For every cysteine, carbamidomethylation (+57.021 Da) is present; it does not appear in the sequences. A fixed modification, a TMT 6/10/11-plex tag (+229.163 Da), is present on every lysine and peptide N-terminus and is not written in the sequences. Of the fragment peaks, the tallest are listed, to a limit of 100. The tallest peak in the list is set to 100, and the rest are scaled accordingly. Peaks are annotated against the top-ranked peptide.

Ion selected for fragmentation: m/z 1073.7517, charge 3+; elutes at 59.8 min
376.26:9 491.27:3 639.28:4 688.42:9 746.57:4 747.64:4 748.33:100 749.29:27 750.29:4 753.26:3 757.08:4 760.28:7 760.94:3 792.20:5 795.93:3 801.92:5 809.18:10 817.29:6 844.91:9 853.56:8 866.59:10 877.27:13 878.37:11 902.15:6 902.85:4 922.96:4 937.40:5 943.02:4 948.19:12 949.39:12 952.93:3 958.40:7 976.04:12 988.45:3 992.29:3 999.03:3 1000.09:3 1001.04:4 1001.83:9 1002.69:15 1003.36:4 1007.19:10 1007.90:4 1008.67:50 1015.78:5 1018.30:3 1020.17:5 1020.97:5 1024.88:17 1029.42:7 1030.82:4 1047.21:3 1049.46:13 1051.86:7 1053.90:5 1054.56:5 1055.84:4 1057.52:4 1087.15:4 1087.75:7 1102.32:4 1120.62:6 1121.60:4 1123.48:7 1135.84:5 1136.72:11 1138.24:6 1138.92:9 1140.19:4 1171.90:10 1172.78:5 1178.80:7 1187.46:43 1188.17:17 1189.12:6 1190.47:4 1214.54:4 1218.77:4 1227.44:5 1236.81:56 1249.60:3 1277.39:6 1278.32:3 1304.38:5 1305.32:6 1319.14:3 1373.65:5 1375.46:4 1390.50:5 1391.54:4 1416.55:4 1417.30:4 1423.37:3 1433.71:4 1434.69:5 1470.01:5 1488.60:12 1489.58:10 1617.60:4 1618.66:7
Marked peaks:
  376.26 y1
  491.27 y2
  639.28 b9-H3PO4(2+)
  688.42 b9(2+)
  748.33 y4
  749.29 y4 M+1
  760.28 b11-H3PO4(2+)
  792.20 b4
  795.93 b12-H3PO4(2+)
  801.92 y12(2+)
  809.18 b11(2+)
  817.29 y13-H3PO4(2+)
  844.91 b12(2+)
  853.56 b13-H3PO4(2+)
  866.59 y13(2+)
  877.27 y5
  922.96 y14(2+)
  948.19 y6
  958.40 y15(2+)
  1001.83 b15-H3PO4(2+)
  1007.19 y16-H2O(2+) or y16-NH3(2+)
  1015.78 y16(2+)
  1024.88 y17-H3PO4(2+)
  1136.72 b17(2+)
  1171.90 b18(2+)
  1187.46 b19-H3PO4(2+)
  1214.54 y19(2+)
  1236.81 b19(2+)
  1249.60 y9
  1277.39 b9-H3PO4
  1278.32 b9-H3PO4 M+1
  1304.38 b8
  1373.65 b22-H3PO4(2+)
  1375.46 b9
  1390.50 b10-H3PO4
  1391.54 b10-H3PO4 M+1
  1416.55 y10
  1488.60 b10
  1489.58 b10 M+1
  1617.60 b11
Best hit: DHFYS(ph)DDDAIEADS(ph)EGDAEPCDK - high
Theoretical neutral mass: 3218.2354 Da
Mass error: -0.7 ppm
Share of listed intensity explained: 56%
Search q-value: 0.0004
Measured neutral mass: 3218.233 Da
Order taken from the database: D1-Y4, S5-D7, E15-D17, P20-C21

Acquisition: Organism of origin: Homo sapiens. Sample conditions: strain: HEK293T; material: cells; extract: phosphopeptide enrichment (Fe-NTA); fraction: 3. enzyme=trypsin. Recorded with CID fragmentation (instrument: Orbitrap Fusion Lumos). Fragment masses are of low resolution, good to about 0.5 m/z.